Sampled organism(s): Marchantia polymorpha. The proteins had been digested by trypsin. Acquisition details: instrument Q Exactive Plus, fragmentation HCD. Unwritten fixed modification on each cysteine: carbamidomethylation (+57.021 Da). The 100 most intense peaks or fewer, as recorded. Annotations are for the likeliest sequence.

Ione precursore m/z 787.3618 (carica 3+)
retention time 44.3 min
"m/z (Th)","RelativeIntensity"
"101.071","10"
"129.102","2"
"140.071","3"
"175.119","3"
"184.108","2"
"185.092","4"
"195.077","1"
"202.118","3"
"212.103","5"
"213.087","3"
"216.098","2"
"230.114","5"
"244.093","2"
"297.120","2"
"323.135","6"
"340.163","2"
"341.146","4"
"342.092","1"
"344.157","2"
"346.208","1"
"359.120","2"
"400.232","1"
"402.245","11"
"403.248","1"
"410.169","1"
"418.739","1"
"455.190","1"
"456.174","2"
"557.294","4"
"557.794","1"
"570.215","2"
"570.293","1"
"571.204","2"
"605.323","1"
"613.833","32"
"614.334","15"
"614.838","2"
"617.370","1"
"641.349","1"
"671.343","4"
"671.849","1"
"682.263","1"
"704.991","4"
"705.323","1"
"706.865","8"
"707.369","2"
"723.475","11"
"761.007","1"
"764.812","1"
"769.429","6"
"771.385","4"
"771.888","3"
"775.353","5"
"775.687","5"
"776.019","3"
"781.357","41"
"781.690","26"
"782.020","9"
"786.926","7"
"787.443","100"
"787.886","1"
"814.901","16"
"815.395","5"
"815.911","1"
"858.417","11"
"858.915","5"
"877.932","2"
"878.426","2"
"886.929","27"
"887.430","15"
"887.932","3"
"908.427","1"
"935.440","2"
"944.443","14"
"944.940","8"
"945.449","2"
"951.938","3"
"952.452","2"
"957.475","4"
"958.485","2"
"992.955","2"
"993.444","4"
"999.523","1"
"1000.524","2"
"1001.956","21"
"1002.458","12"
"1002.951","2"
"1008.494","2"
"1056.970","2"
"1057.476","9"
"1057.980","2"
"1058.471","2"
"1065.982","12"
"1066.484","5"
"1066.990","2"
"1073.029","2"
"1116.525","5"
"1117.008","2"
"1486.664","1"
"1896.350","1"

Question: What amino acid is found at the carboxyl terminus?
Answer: The residue is arginine (R).

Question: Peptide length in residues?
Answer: 22 residues long.

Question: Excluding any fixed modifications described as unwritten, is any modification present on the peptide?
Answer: No, none.

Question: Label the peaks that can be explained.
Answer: [(101.071, "a1"), (175.119, "y1"), (202.118, "a2"), (212.103, "b2-H2O"), (213.087, "b2-NH3"), (216.098, "QD-CO internal"), (230.114, "b2"), (244.093, "QD internal"), (340.163, "b3-H2O"), (341.146, "b3-NH3"), (344.157, "TQN internal"), (359.120, "QDD internal"), (402.245, "y4"), (403.248, "y4 13C"), (455.190, "b4-H2O"), (456.174, "b4-NH3"), (557.294, "y10 2+"), (557.794, "y10 2+ 13C"), (570.215, "b5-H2O"), (571.204, "b5-NH3"), (605.323, "y11-NH3 2+"), (613.833, "y11 2+"), (614.334, "y11 2+ 13C"), (614.838, "y11 2+ 13C2"), (671.343, "y12 2+"), (671.849, "y12 2+ 13C"), (706.865, "y13 2+"), (707.369, "y13 2+ 13C"), (771.385, "y14 2+"), (771.888, "y14 2+ 13C"), (781.357, "p-H2O 3+"), (781.690, "p-H2O 3+ 13C"), (782.020, "p-H2O 3+ 13C2"), (814.901, "y15 2+"), (815.395, "y15 2+ 13C"), (858.417, "y16 2+"), (858.915, "y16 2+ 13C"), (877.932, "y17-H2O 2+"), (878.426, "y17-NH3 2+"), (886.929, "y17 2+"), (887.430, "y17 2+ 13C"), (887.932, "y17 2+ 13C2"), (935.440, "y18-H2O 2+"), (944.443, "y18 2+"), (944.940, "y18 2+ 13C"), (945.449, "y18 2+ 13C2"), (957.475, "y9"), (958.485, "y9 13C"), (992.955, "y19-H2O 2+"), (993.444, "y19-NH3 2+"), (1001.956, "y19 2+"), (1002.458, "y19 2+ 13C"), (1002.951, "y19 2+ 13C2"), (1056.970, "y20-H2O 2+"), (1057.476, "y20-NH3 2+"), (1057.980, "y20-NH3 2+ 13C"), (1065.982, "y20 2+"), (1066.484, "y20 2+ 13C"), (1066.990, "y20 2+ 13C2"), (1116.525, "y21 2+")]

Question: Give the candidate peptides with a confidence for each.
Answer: QTQDDGSSEADLRPTQNDGLGR
Match confidence: secure, 99%
Next best: none found

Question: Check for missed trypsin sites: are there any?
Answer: There are none.

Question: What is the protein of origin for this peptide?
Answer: Uncharacterized protein (AXG93_4343s1300, A0A176VVB9), residues 22 to 43.